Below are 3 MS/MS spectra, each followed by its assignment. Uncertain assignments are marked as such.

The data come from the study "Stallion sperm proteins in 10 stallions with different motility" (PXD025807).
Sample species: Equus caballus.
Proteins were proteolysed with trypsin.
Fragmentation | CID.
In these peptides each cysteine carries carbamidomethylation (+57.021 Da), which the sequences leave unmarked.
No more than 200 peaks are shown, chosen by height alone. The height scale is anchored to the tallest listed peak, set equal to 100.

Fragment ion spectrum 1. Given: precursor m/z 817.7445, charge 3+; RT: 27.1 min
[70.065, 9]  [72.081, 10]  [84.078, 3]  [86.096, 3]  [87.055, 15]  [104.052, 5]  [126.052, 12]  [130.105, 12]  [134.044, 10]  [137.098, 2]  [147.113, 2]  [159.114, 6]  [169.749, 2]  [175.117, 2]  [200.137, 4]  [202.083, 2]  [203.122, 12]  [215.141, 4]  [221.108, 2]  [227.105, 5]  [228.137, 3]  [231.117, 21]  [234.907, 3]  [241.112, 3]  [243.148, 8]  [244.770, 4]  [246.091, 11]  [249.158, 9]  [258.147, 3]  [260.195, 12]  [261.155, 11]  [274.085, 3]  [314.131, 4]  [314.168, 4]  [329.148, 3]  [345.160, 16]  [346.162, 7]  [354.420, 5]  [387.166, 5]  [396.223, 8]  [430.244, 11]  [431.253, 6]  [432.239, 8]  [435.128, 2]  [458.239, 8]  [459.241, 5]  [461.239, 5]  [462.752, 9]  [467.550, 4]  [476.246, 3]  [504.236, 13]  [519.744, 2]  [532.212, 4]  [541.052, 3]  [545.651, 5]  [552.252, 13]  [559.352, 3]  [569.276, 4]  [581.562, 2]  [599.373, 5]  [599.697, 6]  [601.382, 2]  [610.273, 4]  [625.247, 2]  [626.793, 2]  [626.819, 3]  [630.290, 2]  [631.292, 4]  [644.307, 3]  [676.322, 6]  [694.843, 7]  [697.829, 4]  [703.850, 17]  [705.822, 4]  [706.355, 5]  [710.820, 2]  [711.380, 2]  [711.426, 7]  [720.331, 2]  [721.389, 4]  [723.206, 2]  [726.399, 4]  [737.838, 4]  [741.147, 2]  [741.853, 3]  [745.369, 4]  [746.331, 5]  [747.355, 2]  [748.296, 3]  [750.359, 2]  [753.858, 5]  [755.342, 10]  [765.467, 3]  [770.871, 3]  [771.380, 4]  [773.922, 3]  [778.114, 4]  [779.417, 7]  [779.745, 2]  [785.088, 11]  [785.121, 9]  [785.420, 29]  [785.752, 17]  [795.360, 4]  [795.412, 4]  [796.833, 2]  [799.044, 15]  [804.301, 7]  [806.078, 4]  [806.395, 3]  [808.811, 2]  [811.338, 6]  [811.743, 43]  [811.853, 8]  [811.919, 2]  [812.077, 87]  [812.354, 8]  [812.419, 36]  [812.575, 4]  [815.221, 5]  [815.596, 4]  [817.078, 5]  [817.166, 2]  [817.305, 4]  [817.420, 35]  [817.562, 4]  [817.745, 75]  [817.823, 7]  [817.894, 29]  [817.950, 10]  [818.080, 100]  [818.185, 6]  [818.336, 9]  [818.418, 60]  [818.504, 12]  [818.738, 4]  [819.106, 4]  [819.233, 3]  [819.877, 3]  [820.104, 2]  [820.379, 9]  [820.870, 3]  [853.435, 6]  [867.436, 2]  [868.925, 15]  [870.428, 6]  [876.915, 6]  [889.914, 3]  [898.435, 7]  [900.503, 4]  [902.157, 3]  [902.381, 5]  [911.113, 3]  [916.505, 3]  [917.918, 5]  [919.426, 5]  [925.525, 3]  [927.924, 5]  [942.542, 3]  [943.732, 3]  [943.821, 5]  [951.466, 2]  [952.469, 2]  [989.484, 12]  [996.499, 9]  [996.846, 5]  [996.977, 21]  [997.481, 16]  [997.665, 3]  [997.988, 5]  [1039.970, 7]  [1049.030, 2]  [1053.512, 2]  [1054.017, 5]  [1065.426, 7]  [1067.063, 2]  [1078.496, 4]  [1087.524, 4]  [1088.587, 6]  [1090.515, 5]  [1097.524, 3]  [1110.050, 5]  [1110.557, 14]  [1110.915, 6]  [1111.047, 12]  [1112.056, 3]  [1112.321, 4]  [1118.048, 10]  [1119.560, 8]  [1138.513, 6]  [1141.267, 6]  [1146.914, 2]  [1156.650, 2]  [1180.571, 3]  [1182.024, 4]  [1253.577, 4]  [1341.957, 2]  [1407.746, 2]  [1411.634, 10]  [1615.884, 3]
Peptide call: unidentified

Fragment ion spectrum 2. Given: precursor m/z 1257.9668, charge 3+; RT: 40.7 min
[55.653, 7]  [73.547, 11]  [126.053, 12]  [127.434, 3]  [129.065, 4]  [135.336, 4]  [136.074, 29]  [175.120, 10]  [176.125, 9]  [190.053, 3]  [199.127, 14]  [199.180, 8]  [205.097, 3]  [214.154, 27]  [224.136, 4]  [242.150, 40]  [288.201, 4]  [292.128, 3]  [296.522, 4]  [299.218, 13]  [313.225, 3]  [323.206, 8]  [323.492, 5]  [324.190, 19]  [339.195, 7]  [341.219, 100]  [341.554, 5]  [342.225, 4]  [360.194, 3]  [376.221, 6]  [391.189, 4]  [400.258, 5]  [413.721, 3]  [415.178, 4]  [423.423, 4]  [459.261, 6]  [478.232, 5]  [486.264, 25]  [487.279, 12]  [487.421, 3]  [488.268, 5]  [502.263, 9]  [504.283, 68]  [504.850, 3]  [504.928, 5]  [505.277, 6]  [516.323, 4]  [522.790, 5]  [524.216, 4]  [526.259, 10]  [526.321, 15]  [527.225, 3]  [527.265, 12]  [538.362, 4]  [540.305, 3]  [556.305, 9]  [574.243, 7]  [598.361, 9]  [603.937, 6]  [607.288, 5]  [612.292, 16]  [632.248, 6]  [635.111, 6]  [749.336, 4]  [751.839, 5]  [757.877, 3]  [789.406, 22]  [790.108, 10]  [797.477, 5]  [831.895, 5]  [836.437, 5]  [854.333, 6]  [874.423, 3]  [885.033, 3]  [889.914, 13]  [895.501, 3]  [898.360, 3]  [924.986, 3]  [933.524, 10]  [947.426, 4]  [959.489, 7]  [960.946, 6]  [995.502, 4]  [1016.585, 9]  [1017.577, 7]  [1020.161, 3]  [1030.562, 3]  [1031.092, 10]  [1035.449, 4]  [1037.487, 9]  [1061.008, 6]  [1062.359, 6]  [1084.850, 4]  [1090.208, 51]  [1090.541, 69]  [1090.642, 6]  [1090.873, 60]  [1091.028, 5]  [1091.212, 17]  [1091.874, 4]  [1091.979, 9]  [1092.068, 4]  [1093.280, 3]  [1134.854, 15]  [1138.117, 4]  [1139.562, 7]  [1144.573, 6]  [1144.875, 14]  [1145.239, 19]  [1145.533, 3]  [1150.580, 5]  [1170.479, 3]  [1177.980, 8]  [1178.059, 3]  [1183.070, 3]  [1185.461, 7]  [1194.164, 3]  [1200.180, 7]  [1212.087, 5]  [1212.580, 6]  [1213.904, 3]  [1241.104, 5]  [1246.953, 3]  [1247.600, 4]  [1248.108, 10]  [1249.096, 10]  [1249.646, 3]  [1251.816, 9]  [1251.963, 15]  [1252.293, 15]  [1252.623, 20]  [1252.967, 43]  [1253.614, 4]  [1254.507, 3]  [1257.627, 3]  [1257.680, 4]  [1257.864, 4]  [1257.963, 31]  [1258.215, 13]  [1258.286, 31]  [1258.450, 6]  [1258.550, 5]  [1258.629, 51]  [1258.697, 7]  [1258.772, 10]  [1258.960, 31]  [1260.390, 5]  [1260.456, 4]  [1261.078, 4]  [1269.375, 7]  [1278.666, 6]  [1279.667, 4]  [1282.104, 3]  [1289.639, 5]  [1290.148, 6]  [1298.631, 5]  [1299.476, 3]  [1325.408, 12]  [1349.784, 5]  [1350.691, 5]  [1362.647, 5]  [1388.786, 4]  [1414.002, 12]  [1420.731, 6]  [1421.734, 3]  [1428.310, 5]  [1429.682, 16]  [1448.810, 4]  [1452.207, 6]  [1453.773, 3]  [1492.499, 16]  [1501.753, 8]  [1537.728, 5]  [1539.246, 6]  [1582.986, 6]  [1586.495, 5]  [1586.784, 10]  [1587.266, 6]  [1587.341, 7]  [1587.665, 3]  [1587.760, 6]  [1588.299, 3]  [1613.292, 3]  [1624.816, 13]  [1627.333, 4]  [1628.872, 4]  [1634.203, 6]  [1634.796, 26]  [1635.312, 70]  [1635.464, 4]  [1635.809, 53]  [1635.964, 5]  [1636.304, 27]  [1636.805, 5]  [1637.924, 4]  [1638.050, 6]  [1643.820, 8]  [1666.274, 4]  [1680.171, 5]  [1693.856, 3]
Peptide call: QIVYPPPGEGALLLASYTWSDAAATFAGLSVEDALR, carrying a sodium ion in place of a proton (+21.982 Da) at an undetermined site 40%
What each peak is: 136.074 -> immonium Y, 175.120 -> y1, 214.154 -> a2, 224.136 -> b2-H2O, 242.150 -> b2, 288.201 -> y2, 313.225 -> a3, 323.206 -> b3-H2O, 324.190 -> b3-NH3, 341.219 -> b3, 342.225 -> b3 isotope, 360.194 -> VYP internal, 376.221 -> IVY internal, 415.178 -> VEDA internal, 486.264 -> b4-H2O, 504.283 -> b4, 789.406 -> y7, 1030.562 -> y10, 1251.963 -> parent-H2O 3+, 1252.293 -> parent-H2O 3+ isotope, 1252.623 -> parent-H2O 3+ 2nd isotope, 1252.967 -> parent-H2O 3+ 3rd isotope, 1257.963 -> parent 3+, 1278.666 -> y12, 1279.667 -> y12 isotope, 1420.731 -> y14, 1421.734 -> y14 isotope, 1452.207 -> y28-NH3 2+, 1453.773 -> b14-NH3, 1537.728 -> y30 2+, 1628.872 -> b16, 1634.796 -> y32 2+, 1693.856 -> y17

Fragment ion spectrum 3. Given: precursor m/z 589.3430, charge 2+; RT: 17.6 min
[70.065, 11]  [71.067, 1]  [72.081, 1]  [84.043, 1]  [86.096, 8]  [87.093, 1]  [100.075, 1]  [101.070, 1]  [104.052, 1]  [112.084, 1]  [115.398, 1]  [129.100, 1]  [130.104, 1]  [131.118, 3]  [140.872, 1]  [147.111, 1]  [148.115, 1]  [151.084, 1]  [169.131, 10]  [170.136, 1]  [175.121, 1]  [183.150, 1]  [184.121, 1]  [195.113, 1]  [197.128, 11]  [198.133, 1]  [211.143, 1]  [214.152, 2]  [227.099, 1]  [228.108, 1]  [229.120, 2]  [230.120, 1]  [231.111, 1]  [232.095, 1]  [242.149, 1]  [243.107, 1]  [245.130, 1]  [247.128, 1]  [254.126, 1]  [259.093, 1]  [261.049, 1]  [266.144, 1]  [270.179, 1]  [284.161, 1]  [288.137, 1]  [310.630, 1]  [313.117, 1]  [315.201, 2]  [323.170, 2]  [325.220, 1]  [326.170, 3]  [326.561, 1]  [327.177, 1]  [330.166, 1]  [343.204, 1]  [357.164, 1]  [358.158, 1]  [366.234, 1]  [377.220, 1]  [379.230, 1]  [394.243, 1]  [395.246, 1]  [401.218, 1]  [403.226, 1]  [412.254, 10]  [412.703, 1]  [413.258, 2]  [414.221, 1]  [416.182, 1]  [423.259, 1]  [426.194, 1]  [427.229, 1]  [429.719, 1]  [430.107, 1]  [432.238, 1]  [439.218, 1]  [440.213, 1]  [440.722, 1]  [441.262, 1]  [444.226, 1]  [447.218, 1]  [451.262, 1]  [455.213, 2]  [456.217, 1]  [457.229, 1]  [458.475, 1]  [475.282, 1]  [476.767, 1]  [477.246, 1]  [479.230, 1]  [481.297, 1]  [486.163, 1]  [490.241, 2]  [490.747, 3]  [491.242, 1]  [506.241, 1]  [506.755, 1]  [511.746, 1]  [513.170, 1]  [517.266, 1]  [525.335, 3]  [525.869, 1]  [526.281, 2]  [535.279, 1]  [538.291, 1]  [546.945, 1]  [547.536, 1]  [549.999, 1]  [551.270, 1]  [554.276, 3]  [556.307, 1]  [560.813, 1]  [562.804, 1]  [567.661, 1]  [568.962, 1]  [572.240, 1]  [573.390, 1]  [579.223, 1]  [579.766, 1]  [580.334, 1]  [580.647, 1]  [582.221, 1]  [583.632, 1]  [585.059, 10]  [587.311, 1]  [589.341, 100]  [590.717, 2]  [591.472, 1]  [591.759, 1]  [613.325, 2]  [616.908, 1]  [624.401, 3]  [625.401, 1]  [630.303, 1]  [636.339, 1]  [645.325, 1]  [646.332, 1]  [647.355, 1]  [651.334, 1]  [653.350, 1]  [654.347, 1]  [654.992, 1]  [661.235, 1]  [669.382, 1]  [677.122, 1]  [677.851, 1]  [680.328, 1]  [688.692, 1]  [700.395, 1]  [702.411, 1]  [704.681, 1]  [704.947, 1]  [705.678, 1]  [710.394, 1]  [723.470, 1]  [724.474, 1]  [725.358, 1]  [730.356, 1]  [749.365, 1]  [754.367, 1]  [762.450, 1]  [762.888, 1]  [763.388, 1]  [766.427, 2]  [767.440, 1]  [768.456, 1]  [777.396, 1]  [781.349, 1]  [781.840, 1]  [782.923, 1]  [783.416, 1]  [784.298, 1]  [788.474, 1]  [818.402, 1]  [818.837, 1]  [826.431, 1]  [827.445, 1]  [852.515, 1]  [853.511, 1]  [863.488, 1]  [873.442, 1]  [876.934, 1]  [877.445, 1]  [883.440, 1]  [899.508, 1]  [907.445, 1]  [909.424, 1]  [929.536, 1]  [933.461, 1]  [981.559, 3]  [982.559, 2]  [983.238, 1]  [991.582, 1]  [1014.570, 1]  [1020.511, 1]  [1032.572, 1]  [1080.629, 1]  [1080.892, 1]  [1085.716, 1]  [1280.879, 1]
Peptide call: PVEEVVLPPAK 99%
What each peak is: 70.065 -> immonium P, 72.081 -> immonium V, 84.043 -> immonium E-H2O, 86.096 -> immonium L/I, 129.100 -> y1-H2O, 147.111 -> y1, 148.115 -> y1 isotope, 169.131 -> a2, 170.136 -> a2 isotope, 183.150 -> LP-CO internal, 195.113 -> PP internal, 197.128 -> b2, 198.133 -> b2 isotope, 211.143 -> LP internal, 259.093 -> EE internal, 315.201 -> y3, 326.170 -> b3, 327.177 -> b3 isotope, 358.158 -> VEE internal, 379.230 -> LPPA internal, 394.243 -> y4-H2O, 412.254 -> y4, 413.258 -> y4 isotope, 455.213 -> b4, 456.217 -> b4 isotope, 457.229 -> VEEV internal, 525.335 -> y5, 526.281 -> a5, 554.276 -> b5, 580.334 -> parent-H2O 2+, 589.341 -> parent 2+, 624.401 -> y6, 625.401 -> y6 isotope, 653.350 -> b6, 723.470 -> y7, 724.474 -> y7 isotope, 766.427 -> b7, 852.515 -> y8, 853.511 -> y8 isotope, 863.488 -> b8, 981.559 -> y9, 982.559 -> y9 isotope, 1080.629 -> y10